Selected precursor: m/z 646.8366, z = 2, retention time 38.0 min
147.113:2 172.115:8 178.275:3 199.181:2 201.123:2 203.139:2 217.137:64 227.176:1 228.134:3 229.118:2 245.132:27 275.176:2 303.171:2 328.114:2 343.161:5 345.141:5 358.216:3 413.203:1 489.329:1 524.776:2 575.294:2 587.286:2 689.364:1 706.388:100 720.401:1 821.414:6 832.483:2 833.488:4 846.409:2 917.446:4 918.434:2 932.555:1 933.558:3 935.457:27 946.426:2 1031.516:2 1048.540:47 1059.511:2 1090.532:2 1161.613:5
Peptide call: MIINDPRYSAL (near certain, 99%)
Mods: none | Bonds covered: 5 of 10 | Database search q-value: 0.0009 | Specificity: one end was not made by the enzyme
Assignments: internal-II-CO 199.181, y2 203.139, a2 217.137, internal-II 227.176, internal-IN 228.134, b2 245.132, internal-IND 343.161, b3 358.216, y9++ 524.776, internal-PRYSA 575.294, b5 587.286, y6-NH3 689.364, y6 706.388, y7 821.414, y8-H2O 917.446, y8-NH3 918.434, y8 935.457, y9-NH3 1031.516, y9 1048.540, b9 1090.532

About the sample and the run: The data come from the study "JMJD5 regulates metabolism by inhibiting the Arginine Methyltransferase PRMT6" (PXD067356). The study's record names Homo sapiens and Mus musculus. Sample conditions: genotype: JMJD5 catalytically dead mutant. The proteins had been digested by trypsin. For these measurements the instrument was Orbitrap Fusion Lumos and fragmentation was done by HCD.